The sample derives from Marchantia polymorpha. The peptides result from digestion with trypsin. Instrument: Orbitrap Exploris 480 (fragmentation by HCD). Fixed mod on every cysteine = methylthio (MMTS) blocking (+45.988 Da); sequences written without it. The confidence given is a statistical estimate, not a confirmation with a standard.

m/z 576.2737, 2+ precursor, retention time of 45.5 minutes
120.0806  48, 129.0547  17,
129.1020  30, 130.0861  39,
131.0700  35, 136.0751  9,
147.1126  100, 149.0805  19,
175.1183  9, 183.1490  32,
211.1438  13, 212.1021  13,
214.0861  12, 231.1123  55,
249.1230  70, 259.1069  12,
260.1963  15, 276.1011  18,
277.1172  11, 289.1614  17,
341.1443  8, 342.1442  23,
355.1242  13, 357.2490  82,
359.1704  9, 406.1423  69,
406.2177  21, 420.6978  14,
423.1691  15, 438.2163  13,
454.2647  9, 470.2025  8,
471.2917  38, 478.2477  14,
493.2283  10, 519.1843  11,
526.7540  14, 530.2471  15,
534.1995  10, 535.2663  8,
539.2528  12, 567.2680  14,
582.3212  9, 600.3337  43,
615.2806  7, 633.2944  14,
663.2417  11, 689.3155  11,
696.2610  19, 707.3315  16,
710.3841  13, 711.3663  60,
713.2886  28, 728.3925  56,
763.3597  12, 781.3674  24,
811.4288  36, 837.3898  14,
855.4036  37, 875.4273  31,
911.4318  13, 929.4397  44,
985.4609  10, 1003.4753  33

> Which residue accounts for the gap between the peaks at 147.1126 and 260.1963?
The step is 113.0837; leucine or isoleucine (L/I) has residue mass 113.0841 and matches it.

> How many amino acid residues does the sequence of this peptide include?
9 residues in total.

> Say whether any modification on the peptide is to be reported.
Yes. Modification list: oxidation on M3.

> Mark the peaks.
  147.1126 y1+ +K
  260.1963 y2+ +I
  357.2490 y3+ +P
  471.2917 y4+ +N
  600.3337 y5+ +E
  728.3925 y6+ +Q
  875.4273 y7+ +M[Oxidation]
  438.2163 y7++
  277.1172 b2+ +EF
  129.1020 y1-H2O+
  130.0861 y1-NH3+
  454.2647 y4-NH3+
  582.3212 y5-H2O+
  710.3841 y6-H2O+
  711.3663 y6-NH3+
  811.4288 y7-CH4SO+
  406.2177 y7-CH4SO++
  259.1069 b2-H2O+
  406.1423 b3-H2O+
  534.1995 b4-H2O+
  663.2417 b5-H2O+
  249.1230 a2+
  567.2680 parent-H2O++
  183.1490 int. PI-CO
  211.1438 int. PI
  212.1021 int. NP
  276.1011 int. M[Oxidation]Q
  341.1443 int. ENP
  423.1691 int. FM[Oxidation]Q
  519.1843 int. M[Oxidation]QEN
  120.0806 immonium F

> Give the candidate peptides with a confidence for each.
1) EFM[Oxidation]QENPIK: 99%

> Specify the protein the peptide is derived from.
RNA helicase (AXG93_1467s1250, A0A176WLM4), residues 342 to 350.

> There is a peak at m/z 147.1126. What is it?
The ion y1+ accounts for m/z 147.1126: the last residue (K), charge 1+.